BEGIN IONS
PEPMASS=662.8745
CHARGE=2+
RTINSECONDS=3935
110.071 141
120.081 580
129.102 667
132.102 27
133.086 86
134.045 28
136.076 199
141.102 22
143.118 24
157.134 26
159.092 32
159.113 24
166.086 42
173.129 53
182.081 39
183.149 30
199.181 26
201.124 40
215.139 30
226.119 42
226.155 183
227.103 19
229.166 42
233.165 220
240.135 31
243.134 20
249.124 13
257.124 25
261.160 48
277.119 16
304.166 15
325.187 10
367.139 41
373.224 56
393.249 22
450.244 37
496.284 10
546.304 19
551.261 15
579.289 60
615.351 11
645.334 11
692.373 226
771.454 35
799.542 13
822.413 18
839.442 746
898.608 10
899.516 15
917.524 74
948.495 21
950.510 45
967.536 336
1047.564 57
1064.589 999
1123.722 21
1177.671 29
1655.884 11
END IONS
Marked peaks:
166.086,y1+ +F
450.244,y3+ +RQ
579.289,y4+ +E
692.373,y5+ +L
839.442,y6+ +F
967.536,y7+ +K
1064.589,y8+ +P
1177.671,y9+ +L
261.160,b2+ +FL
277.119,y2-NH3+
822.413,y6-NH3+
950.510,y7-NH3+
1047.564,y8-NH3+
233.165,a2+
215.139,int LE-CO
226.155,int PK
243.134,int LE
373.224,int PKF
546.304,int FLER
615.351,int PKFLE
771.454,int PKFLER
120.081,imm(F)
First choice: FLPKFLERQF (99%)
Calculated mass: 1323.7339 Da | Matched intensity: 66% | Bonds covered: 8 of 9 | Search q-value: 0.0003 | From protein: Solute carrier organic anion transporter family member 2B1 (SLCO2B1, O94956) | Protein's organism: Homo sapiens | Stretches of unproven order: R8-Q9

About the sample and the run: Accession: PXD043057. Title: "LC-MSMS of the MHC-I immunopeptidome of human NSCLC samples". The sample comes from Homo sapiens. A protease was not used on the sample before the peptides were measured. Mass spectrometer: orbitrap.